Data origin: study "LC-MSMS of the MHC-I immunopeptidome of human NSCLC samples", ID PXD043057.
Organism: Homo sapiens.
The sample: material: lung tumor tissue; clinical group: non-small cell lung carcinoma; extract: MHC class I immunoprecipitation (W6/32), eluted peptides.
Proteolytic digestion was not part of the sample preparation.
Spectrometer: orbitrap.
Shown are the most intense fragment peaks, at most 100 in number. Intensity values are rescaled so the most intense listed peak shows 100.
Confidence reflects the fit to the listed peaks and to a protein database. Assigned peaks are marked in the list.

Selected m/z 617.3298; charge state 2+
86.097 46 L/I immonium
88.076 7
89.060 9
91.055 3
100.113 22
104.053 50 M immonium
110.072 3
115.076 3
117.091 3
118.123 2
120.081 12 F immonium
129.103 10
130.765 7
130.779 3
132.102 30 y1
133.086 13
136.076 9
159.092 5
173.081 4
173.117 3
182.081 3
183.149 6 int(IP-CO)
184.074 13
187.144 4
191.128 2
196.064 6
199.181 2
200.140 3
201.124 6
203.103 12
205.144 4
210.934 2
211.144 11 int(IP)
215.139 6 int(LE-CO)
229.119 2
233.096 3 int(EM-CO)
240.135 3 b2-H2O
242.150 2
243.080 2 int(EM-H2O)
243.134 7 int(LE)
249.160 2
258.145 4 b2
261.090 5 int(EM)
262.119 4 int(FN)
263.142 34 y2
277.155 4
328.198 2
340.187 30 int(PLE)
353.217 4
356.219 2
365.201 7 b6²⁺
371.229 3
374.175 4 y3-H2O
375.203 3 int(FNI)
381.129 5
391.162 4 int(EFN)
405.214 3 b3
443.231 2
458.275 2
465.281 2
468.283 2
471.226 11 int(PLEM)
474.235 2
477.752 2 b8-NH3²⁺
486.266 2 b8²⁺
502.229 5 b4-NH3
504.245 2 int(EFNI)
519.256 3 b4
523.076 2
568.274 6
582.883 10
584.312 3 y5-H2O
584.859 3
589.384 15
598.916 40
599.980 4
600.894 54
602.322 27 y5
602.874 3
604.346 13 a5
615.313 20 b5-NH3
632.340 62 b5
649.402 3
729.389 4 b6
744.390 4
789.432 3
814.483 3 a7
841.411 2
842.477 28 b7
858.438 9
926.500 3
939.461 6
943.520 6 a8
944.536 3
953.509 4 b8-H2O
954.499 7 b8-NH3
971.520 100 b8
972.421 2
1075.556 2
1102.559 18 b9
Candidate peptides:
* KEFNIPLEML (secure)
Theoretical neutral mass: 1232.6475 Da | Error: -2.0 ppm | Bonds covered: 8 of 9 | Taxon: Homo sapiens | Precursor neutral mass: 1232.645 Da | Order taken from the database: K1-E2